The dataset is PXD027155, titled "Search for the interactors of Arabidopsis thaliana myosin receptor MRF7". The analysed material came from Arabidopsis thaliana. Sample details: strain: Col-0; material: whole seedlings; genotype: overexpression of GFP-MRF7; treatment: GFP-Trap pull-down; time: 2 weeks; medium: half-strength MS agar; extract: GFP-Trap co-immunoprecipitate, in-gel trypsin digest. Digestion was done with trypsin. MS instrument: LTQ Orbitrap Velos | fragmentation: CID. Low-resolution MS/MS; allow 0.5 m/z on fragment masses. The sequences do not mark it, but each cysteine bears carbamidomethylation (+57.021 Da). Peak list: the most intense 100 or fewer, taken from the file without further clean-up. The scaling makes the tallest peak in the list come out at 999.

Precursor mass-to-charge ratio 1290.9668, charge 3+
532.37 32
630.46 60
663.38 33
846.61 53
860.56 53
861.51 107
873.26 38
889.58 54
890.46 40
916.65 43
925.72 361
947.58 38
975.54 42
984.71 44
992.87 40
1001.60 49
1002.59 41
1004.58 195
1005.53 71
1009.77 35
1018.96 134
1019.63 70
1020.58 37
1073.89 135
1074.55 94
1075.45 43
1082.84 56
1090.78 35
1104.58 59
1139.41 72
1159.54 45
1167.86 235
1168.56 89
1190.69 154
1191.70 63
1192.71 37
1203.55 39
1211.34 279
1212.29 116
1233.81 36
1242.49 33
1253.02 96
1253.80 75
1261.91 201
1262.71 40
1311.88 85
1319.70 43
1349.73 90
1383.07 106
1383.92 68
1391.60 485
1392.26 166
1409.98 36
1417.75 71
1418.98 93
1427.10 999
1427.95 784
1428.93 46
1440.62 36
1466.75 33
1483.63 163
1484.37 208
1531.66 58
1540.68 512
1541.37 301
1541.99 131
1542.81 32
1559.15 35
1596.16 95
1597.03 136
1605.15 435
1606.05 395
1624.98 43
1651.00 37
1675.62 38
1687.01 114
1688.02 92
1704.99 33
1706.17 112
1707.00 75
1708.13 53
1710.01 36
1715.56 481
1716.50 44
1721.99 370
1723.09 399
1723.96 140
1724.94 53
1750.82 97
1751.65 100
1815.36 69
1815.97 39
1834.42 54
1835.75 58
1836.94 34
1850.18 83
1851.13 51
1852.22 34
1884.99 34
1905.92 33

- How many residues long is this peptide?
  Peptide length = 37 residues.

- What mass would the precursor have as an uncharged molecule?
  The expression (m/z − 1.00728) × 3 evaluates to 3869.879 Da.

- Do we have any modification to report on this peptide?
  Nope.

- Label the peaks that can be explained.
  y6 = 630.46, y8 = 860.56, y9 = 947.58, y10 = 1004.58, y12 = 1190.69, y13 = 1319.70, y14 = 1466.75, y16 = 1624.98, y17 = 1721.99, y17++ = 861.51, y18 = 1850.18, y18++ = 925.72, y20++ = 1018.96, y21++ = 1082.84, y22++ = 1139.41, y23++ = 1167.86, y24++ = 1211.34, y25++ = 1261.91, y27++ = 1391.60, y28++ = 1427.10, y29++ = 1483.63, y30++ = 1540.68, y31++ = 1605.15, y34++ = 1750.82, b6 = 663.38, b9 = 1019.63, b12 = 1349.73, b35++ = 1834.42, y21-H2O++ = 1073.89, y33-H2O++ = 1706.17, b9-H2O = 1001.60, y10 M+1 = 1005.53, b9 M+1 = 1020.58, y12 M+1 = 1191.70, y17 M+1 = 1723.09, y18 M+1 = 1851.13

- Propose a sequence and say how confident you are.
  LEEAGYENIACVTSGLQSVKPGTFESVGSTELQNAGK
Chance of being right: 0.99
Next best: none close

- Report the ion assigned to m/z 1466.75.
  m/z 1466.75 is y14: the last 14 residues (FESVGSTELQNAGK), charge 1+.

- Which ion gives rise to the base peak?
  The signal at m/z 1427.10 corresponds to y28++, namely the last 28 residues (ACVTSGLQSVKPGTFESVGSTELQNAGK), charge 2+.

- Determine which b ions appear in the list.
  b6, b9, b12 and b35.

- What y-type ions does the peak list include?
  y6, y8, y9, y10, y12, y13, y14, y16, y17, y18, y20, y21, y22, y23, y24, y25, y27, y28, y29, y30, y31 and y34.